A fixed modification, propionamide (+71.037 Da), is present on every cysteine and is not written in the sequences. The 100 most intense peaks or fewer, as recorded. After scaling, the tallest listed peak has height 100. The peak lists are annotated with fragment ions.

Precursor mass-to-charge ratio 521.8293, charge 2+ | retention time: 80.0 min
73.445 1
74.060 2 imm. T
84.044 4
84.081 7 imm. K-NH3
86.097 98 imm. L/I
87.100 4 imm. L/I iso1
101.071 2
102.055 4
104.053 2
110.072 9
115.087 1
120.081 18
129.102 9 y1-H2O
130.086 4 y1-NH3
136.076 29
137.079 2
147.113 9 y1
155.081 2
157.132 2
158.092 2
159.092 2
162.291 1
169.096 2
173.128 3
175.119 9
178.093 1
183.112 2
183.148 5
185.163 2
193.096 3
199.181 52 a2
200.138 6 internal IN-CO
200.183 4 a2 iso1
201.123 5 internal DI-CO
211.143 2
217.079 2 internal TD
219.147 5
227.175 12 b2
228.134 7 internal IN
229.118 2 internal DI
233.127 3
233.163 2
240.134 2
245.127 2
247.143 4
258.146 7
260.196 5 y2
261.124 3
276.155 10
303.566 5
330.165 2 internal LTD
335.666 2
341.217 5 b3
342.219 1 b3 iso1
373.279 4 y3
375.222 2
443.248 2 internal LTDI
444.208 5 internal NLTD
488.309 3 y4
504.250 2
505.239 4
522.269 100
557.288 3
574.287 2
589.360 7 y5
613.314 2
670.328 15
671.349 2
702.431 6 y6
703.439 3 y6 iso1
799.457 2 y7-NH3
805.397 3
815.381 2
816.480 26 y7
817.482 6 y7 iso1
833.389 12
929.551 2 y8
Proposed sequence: LINLTDILK 99%
Modifications: none | Formula: C48H87N11O14 | Backbone bonds with an ion: 8 of 8 | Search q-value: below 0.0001 | From protein: Phosphatidylinositol 4,5-bisphosphate 3-kinase catalytic subunit alpha isoform (PIK3CA, P32871) | Protein positions: 712-720 | Stretches of unproven order: none

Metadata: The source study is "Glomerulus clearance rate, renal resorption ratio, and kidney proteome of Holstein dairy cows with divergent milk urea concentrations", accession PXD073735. The material is from Bos taurus. Conditions of this sample: strain: German Holstein; material: kidney cortex and medulla; medium: total mixed ration, 15% crude protein. Digestion enzyme: trypsin. What were the spectra measured on? Q Exactive HF.